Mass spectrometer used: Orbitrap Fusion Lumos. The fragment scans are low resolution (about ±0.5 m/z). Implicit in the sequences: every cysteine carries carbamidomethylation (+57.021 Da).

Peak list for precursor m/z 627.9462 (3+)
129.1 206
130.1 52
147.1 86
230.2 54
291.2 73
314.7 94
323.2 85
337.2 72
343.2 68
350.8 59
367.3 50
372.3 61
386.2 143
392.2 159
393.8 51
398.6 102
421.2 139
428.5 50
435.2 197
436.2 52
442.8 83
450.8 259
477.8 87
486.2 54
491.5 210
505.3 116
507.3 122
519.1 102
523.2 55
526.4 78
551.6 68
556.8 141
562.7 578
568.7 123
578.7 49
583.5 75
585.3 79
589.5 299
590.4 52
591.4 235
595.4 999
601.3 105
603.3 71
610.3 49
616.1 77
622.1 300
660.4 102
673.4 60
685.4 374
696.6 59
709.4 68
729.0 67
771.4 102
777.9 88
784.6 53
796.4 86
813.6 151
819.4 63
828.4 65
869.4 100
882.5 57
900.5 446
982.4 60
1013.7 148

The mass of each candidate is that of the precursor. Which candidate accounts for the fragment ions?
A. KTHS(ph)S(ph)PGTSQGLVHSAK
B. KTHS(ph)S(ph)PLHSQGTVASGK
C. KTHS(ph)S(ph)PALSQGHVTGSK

The answer is KTHS(ph)S(ph)PALSQGHVTGSK, option C.

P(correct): 98%
Peak annotations: 129.1 (y1-H2O), 147.1 (y1), 230.2 (b2), 291.2 (y3), 314.7 (y6²⁺), 350.8 (b6-H3PO4²⁺), 367.3 (b3), 386.2 (b7-H3PO4²⁺), 392.2 (y4), 435.2 (b7²⁺), 442.8 (b8-H3PO4²⁺), 450.8 (y9²⁺), 486.2 (b9-H3PO4²⁺), 491.5 (y5), 507.3 (y10²⁺), 526.4 (b9-H2O²⁺), 591.4 (y12²⁺), 595.4 (precursor-H3PO4³⁺), 603.3 (b5-H3PO4), 622.1 (precursor-H2O³⁺), 685.4 (y7), 696.6 (b12²⁺), 709.4 (y14-H3PO4²⁺), 771.4 (b7-H3PO4), 777.9 (y15-H3PO4²⁺), 796.4 (b14²⁺ or y8-NH3), 813.6 (y8), 819.4 (b16-H3PO4²⁺), 828.4 (y16-H3PO4²⁺), 869.4 (b7), 900.5 (y9), 982.4 (b8), 1013.7 (y10)